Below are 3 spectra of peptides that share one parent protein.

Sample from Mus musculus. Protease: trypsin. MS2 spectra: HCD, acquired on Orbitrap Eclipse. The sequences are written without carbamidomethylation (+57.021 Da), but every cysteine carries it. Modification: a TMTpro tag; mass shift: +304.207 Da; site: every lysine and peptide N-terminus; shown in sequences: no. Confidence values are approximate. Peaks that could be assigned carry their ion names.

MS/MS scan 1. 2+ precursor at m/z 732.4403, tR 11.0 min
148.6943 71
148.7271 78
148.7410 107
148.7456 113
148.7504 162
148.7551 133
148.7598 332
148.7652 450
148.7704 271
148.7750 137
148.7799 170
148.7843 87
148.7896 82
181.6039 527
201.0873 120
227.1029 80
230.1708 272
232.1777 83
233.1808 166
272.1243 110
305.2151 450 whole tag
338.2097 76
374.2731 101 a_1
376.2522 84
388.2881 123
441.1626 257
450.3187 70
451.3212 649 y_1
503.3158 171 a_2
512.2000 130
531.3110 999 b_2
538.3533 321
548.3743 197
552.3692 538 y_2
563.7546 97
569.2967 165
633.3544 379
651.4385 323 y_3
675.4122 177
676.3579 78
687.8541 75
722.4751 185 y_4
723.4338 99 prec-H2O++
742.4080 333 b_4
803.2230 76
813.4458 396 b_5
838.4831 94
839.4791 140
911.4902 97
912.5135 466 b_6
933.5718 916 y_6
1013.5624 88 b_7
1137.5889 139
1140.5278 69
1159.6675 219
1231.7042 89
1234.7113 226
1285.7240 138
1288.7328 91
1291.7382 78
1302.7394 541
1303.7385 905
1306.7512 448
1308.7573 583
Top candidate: PEPNAVTK
Confidence: confident

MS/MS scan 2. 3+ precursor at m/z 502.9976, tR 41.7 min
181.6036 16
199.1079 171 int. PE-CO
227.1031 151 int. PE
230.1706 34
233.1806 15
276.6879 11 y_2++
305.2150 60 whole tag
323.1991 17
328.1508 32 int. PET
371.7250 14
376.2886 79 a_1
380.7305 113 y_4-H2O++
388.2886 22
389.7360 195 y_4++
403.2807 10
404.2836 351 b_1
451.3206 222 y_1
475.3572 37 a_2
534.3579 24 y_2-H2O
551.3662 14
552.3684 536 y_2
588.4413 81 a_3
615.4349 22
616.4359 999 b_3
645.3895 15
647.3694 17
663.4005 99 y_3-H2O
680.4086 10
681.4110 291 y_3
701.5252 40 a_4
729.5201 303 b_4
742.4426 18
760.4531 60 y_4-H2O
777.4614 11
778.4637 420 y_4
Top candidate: VVILPETK
Confidence: confident

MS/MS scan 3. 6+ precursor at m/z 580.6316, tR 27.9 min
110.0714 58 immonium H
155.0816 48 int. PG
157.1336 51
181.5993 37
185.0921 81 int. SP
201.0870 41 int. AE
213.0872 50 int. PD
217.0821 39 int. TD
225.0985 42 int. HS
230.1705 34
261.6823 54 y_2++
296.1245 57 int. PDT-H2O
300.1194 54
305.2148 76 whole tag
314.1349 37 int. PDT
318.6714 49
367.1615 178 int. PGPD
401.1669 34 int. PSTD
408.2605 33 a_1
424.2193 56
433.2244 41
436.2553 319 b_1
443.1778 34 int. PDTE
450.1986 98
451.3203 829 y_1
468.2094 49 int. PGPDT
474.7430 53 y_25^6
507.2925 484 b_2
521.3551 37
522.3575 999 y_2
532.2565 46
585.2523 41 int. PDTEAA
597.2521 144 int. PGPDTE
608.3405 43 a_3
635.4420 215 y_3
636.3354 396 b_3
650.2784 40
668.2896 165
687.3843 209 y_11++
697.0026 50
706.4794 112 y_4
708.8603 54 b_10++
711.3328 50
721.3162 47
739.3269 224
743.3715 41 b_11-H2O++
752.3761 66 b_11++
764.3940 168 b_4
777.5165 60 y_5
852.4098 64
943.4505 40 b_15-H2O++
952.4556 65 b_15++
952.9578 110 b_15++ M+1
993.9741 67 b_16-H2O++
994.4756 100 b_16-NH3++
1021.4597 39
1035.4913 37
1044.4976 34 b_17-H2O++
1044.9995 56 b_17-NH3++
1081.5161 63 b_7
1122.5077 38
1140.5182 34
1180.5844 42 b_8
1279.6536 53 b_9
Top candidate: MAEQTTDVVHSPSTDTTPGPDTEAALAK
Confidence: confident

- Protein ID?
  Microtubule-associated protein 4 (Map4, P27546).

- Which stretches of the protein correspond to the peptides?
  MAEQTTDVVHSPSTDTTPGPDTEAALAK (244-271), VVILPETK (488-495), PEPNAVTK (942-949).

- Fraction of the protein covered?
  44 of 1125 residues (4%).